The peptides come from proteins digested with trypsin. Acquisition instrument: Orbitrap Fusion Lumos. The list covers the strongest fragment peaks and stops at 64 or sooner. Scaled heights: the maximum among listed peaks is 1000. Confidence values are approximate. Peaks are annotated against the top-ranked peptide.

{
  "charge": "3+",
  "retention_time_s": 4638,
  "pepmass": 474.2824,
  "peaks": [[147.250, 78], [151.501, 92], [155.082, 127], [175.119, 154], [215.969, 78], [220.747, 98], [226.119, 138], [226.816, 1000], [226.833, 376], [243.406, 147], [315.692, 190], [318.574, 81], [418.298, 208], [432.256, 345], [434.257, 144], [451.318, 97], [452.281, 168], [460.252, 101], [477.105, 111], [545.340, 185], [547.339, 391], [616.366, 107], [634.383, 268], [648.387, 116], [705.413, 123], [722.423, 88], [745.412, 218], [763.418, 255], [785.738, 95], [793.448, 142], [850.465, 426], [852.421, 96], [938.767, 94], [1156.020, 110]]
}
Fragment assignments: 175.119 [y1 +R]; 432.256 [y4 +GVT]; 545.340 [y5 +I]; 434.257 [b1 +(tmtpro)-E]; 547.339 [b2 +L]; 763.418 [b4 +SE]; 616.366 [b3-H2O]; 745.412 [b4-H2O]
Proposed peptides:
* (tmtpro)-ELSELIGVTR (confidence 0.99)
Mods: a TMTpro tag on the N-terminus; Monoisotopic mass: 1419.8258 Da; Mass error: -0.3 ppm; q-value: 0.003; Neutral mass: 1419.825 Da